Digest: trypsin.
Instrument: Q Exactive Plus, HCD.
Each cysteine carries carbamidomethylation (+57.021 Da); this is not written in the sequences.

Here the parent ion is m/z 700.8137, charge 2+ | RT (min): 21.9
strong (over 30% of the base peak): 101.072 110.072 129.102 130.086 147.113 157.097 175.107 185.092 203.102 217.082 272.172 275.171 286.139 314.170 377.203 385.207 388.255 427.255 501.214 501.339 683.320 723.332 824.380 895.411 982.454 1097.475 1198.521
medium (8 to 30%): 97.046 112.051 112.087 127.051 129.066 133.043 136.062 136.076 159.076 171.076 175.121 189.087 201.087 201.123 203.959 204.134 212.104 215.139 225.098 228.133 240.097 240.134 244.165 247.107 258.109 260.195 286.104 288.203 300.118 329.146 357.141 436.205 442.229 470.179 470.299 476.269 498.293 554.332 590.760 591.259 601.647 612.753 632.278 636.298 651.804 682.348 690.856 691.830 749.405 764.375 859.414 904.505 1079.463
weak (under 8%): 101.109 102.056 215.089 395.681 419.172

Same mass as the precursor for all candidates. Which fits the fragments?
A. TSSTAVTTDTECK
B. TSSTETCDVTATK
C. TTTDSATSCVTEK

Candidate C. Matched b and y ions stand at 2 for A, 3 for B and 12 for C.

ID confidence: confident
Peak labels:
147.113: y1
377.203: y3
476.269: y4
636.298: y5
723.332: y6
824.380: y7
895.411: y8
982.454: y9
1097.475: y10
1198.521: y11
203.102: b2
419.172: b4
129.102: y1-H2O
130.086: y1-NH3
1079.463: y10-H2O
590.760: y11-H2O 2+
591.259: y11-NH3 2+
185.092: b2-H2O
286.139: b3-H2O
175.107: a2
101.109: imm(K)
102.056: imm(E)
133.043: imm(C(cam))